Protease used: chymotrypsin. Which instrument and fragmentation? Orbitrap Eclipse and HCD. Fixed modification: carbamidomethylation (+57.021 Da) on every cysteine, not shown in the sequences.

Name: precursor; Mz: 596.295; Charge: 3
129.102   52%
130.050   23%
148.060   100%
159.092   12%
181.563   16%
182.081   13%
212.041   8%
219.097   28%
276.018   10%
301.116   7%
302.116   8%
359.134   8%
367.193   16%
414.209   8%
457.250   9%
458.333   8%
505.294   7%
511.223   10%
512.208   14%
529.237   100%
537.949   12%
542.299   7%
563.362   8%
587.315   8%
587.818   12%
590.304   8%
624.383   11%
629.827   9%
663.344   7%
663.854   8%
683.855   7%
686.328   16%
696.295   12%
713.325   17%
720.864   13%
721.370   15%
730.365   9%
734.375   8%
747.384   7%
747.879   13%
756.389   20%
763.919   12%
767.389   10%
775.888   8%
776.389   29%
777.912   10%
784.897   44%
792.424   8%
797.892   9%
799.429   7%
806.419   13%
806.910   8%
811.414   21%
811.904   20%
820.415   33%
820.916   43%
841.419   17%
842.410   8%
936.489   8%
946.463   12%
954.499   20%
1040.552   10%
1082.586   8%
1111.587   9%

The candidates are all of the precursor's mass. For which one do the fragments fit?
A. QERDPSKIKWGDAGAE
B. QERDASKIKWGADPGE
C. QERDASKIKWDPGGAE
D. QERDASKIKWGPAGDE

A
Totals of matched b and y ions: 15 for A, 5 for B, 8 for C and 6 for D.

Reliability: 0.99
Interpreted peaks:
m/z 130.050: y(1)-H2O+
m/z 148.060: y(1)+
m/z 159.092: imm(W)
m/z 219.097: y(2)+
m/z 301.116: internal GDAG
m/z 359.134: internal WGD
m/z 414.209: b(3)+
m/z 511.223: b(4)-H2O+
m/z 512.208: b(4)-NH3+
m/z 529.237: b(4)+
m/z 629.827: y(12)++
m/z 663.344: b(11)++
m/z 696.295: b(6)-NH3+
m/z 713.325: b(6)+
m/z 720.864: b(12)++
m/z 721.370: b(12)++ 13C
m/z 747.384: b(13)-H2O++
m/z 747.879: b(13)-NH3++
m/z 756.389: b(13)++
m/z 775.888: b(14)-H2O++
m/z 776.389: b(14)-NH3++
m/z 784.897: b(14)++
m/z 811.414: b(15)-H2O++
m/z 811.904: b(15)-NH3++
m/z 820.415: b(15)++
m/z 820.916: y(15)-H2O++
m/z 841.419: b(7)+
m/z 936.489: b(8)-H2O+
m/z 946.463: y(9)+
m/z 954.499: b(8)+
m/z 1082.586: b(9)+